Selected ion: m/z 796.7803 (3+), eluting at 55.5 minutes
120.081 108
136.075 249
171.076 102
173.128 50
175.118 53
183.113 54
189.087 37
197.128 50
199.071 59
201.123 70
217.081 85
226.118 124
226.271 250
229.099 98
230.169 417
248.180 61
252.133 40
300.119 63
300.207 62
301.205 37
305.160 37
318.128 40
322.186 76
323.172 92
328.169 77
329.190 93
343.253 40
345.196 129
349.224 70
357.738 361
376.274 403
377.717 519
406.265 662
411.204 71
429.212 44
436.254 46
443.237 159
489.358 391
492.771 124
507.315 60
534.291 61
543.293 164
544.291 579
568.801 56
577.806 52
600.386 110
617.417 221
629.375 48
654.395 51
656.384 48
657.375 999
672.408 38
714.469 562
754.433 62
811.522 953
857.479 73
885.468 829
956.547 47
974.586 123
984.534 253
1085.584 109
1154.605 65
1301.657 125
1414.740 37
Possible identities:
#1 (+229.16)-AQDLPMVTSELYPPQLK(+229.16) - 99%
Calculated monoisotopic mass: 2387.3176 Da; Intensity explained: 78%; Bonds covered: 14 of 16; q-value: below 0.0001; Source protein: Isoform 2 of Extended synaptotagmin-1 (ESYT1, Q9BSJ8-2); Species: Homo sapiens; Precursor neutral mass: 2387.319 Da; Order not fixed by the main ion series: Q2-D3, S9-E10
Fragment annotation: y1 at 376.274; y2 at 489.358; y3 at 617.417; y4 at 714.469; y4(2+) at 357.738; y5 at 811.522; y5(2+) at 406.265; y6 at 974.586; b1 at 301.205; b3 at 544.291; b4 at 657.375; b5 at 754.433; b6 at 885.468; b7 at 984.534; b8 at 1085.584; b10 at 1301.657; b11 at 1414.740; y3-NH3 at 600.386; y4-NH3(2+) at 349.224; y13-H2O(2+) at 857.479; b9-H2O at 1154.605; a7 at 956.547; internal-TS-H2O at 171.076; internal-VT-CO at 173.128; internal-VT-H2O at 183.113; internal-TS at 189.087; internal-SE-H2O at 199.071; internal-VT at 201.123; internal-SE at 217.081; internal-PQ at 226.118; internal-PM at 229.099; internal-TSE-H2O at 300.119; internal-TSE at 318.128; internal-PPQ at 323.172; internal-PMV at 328.169; internal-PMVT at 429.212; internal-PPQL at 436.254; immonium Y at 136.075; intact tag at 230.169

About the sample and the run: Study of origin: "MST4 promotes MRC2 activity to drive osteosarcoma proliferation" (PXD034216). The sample originates from Homo sapiens. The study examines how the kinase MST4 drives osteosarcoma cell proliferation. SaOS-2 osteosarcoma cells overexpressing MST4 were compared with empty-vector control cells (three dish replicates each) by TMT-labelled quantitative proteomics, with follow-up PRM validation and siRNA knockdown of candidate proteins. Conditions of this sample: strain: SaOS-2; material: osteosarcoma cells; tmt mix: MST4 overexpression and empty vector control, three replicates each. The protease used was trypsin. How were the spectra acquired? On Orbitrap Fusion, using HCD.